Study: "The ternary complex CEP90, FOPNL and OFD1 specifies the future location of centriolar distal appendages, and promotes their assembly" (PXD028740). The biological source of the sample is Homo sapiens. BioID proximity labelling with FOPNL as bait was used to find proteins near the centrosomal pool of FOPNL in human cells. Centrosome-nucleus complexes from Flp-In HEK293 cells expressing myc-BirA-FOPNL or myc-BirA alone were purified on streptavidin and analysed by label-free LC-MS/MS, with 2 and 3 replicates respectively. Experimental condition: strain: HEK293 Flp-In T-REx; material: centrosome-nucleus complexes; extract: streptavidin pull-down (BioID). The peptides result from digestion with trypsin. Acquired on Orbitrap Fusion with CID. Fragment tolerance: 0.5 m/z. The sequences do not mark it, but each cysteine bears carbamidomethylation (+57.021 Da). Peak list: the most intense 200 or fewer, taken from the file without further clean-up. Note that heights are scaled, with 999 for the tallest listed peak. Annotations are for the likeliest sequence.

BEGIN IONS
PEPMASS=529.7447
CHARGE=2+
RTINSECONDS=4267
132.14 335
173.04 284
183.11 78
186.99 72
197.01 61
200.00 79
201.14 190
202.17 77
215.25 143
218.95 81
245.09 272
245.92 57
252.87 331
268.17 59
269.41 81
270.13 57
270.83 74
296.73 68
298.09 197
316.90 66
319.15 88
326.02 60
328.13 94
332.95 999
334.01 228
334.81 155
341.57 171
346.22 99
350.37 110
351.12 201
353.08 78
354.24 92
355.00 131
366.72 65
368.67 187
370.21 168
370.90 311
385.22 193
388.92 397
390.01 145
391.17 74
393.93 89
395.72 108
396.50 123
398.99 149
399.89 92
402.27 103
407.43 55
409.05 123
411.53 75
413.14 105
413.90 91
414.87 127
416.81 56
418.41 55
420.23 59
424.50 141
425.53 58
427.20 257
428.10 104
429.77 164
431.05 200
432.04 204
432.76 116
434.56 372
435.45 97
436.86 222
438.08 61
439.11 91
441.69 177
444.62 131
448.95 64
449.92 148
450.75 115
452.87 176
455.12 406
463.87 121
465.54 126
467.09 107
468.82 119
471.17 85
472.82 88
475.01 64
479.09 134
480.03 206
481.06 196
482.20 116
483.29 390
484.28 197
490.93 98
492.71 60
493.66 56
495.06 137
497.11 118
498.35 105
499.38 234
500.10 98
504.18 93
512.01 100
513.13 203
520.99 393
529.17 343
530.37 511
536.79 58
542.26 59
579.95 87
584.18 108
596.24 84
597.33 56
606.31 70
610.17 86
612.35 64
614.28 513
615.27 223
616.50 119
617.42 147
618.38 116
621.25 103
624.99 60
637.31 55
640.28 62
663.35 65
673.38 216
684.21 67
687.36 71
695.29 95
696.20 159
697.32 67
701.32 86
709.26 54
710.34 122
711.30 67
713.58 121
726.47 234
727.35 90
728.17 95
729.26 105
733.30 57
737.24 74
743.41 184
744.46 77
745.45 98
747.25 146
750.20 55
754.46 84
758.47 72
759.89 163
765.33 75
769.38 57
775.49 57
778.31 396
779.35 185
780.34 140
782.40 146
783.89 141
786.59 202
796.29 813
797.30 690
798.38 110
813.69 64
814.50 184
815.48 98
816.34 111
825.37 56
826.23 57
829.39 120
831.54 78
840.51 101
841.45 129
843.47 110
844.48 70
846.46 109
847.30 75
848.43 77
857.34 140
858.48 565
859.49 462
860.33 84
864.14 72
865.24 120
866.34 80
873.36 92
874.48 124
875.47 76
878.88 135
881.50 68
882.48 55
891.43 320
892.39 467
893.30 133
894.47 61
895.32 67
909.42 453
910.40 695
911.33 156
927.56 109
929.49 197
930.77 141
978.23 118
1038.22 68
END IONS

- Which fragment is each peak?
  132.14 is y1+; 245.09 is y2+; 346.22 is y3+; 483.29 is y4+; 614.28 is y5+; 743.41 is y6+; 858.48 is y7+; 929.49 is y8+; 201.14 is b2+; 183.11 is b2-H2O+; 298.09 is b3-H2O+; 695.29 is b6-H2O+; 796.29 is b7-H2O+; 909.42 is b8-H2O+; 173.04 is a2+; 520.99 is precursor-H2O++; 615.27 is y5+ isotope; 744.46 is y6+ isotope

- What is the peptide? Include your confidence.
  EADEMHTLL (prob. 0.99)